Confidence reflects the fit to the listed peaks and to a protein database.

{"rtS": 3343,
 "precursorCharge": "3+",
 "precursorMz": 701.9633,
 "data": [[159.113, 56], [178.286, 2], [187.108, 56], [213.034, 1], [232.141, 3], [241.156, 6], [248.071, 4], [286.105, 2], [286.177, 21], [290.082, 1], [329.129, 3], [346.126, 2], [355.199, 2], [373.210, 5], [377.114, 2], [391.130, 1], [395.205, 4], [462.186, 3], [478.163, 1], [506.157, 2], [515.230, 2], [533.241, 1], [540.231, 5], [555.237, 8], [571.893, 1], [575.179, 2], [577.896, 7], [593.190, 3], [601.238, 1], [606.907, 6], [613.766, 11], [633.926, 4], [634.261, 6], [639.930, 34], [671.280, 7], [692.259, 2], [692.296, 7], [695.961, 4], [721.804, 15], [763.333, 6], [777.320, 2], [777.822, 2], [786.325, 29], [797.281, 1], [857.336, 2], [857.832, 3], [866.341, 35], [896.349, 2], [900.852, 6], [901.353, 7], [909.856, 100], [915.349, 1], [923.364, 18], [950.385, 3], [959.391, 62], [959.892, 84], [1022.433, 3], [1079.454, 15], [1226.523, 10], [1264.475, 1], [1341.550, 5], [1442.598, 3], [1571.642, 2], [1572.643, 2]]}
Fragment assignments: nothing assigned
Peptide matches: unidentified
Neutral mass: 2102.868 Da

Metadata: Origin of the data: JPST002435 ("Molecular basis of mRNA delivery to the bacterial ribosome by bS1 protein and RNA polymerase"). The sample originates from Escherichia coli. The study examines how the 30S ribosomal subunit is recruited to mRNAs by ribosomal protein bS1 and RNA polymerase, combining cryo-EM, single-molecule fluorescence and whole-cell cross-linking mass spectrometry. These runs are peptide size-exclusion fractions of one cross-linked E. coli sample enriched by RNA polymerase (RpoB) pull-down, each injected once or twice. Conditions of this sample: fraction: peptide SEC fraction 10. The enzyme used for digestion was trypsin. Which instrument and fragmentation? Orbitrap Fusion Lumos and HCD.